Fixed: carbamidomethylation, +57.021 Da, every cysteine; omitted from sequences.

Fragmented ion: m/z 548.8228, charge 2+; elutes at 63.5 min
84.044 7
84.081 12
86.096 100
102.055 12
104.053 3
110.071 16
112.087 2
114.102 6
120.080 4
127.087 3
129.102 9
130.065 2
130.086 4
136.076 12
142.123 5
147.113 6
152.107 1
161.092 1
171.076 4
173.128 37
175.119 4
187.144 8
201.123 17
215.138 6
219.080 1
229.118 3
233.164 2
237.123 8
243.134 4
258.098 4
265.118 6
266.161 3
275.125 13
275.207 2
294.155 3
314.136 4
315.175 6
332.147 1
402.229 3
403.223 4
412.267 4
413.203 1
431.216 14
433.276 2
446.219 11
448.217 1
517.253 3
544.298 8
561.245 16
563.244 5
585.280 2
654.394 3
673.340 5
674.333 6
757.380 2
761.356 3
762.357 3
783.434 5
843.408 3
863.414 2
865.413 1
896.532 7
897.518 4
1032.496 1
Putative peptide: SLLEEIHKK [99%]
Modifications: none | Formula: C49H85N13O15 | Monoisotopic mass: 1095.6288 Da | Precursor error: +2.0 ppm | Backbone bonds with an ion: 6 of 8 | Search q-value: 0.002 | Neutral mass: 1095.631 Da
Marked peaks: 84.044 immonium E-H2O | 84.081 immonium K-NH3 | 86.096 immonium L/I | 102.055 immonium E | 110.071 immonium H | 129.102 y1-H2O | 130.086 y1-NH3 | 147.113 y1 | 173.128 a2 | 201.123 b2 | 215.138 LE-CO internal | 243.134 LE internal | 266.161 HK internal | 275.207 y2 | 412.267 y3 | 654.394 y5 | 783.434 y6

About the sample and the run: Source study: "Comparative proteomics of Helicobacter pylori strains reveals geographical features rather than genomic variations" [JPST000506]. Sample conditions: organism: Helicobacter pylori. Cleavage enzyme: trypsin.